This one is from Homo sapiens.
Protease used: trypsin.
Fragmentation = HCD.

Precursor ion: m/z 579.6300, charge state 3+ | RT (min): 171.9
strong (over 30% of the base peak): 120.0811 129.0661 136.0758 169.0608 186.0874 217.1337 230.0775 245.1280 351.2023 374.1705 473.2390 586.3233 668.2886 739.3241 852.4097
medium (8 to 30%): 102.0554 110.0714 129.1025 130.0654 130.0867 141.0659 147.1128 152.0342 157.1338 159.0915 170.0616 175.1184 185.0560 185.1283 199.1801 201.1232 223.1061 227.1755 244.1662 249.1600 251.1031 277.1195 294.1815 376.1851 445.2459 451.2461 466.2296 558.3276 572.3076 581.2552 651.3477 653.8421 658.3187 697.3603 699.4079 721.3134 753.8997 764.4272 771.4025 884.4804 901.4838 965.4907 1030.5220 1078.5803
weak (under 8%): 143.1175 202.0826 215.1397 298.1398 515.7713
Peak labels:
147.11: y1 +K
294.18: y2 +F
351.20: y3 +G
466.23: y4 +D
581.26: y5 +D
668.29: y6 +S
739.32: y7 +A
852.41: y8 +I
965.49: y9 +I
1078.58: y10 +L
653.84: y12++ +EV
186.09: b2 +GQ
658.32: b6
771.40: b7 +L
884.48: b8 +I
129.10: y1-H2O
130.09: y1-NH3
721.31: y7-H2O
169.06: b2-NH3
157.13: IA-CO internal
185.13: IA internal
199.18: LI-CO internal
217.13: PF-CO internal
227.18: LI internal
245.13: PF internal
277.12: FE internal
374.17: PFE internal
376.19: FEV internal
473.24: PFEV internal
586.32: PFEVL internal
699.41: PFEVLI internal
102.06: E immonium
120.08: F immonium
Candidate: GQPFEVLIIASDDGFK at M+1
Chance of being right: 90%
Modified residues: none; Elemental formula: C80H122N18O25; Theoretical neutral mass: 1734.8829 Da; Bonds covered: 12 of 15; Observed mass: 1735.868 Da (M+1 peak)